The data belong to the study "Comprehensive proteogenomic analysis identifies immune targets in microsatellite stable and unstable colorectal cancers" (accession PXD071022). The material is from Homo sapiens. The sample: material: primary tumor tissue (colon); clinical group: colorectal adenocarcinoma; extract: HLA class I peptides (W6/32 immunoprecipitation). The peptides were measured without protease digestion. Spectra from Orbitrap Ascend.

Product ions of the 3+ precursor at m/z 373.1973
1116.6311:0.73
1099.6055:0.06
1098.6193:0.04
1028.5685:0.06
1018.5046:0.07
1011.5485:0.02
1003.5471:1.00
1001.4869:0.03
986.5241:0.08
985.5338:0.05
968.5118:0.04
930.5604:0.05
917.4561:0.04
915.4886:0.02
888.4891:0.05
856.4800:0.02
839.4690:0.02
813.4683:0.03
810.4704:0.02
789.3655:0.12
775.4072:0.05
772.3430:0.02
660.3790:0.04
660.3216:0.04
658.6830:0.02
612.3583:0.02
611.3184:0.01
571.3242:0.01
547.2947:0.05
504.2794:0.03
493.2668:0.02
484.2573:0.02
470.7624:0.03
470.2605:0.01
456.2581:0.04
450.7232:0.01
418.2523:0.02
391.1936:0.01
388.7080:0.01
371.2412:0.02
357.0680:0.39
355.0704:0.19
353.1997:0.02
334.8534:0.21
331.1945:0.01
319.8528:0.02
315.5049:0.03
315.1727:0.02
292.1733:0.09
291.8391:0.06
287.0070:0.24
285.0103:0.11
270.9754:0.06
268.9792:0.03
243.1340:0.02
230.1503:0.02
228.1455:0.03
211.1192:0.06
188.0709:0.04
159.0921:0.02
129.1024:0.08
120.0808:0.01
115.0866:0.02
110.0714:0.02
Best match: VTKENRQGW - 90%
Modifications: none
Elemental formula: C48H76N16O15
Calculated monoisotopic mass: 1116.5676 Da
Bond coverage: 4 of 8
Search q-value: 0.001
Protein match: Ankyrin repeat domain-containing protein 13A (ANKRD13A, Q8IZ07)
Position in protein: 67-75
Stretches of unproven order: N5-W9
Fragment matches:
ion	m/z
immonium W	159.0921
y7-NH3²⁺	450.7232
y5	660.3216
y6-NH3	772.3430
y6	789.3655
y7	917.4561
y8-NH3	1001.4869
y8	1018.5046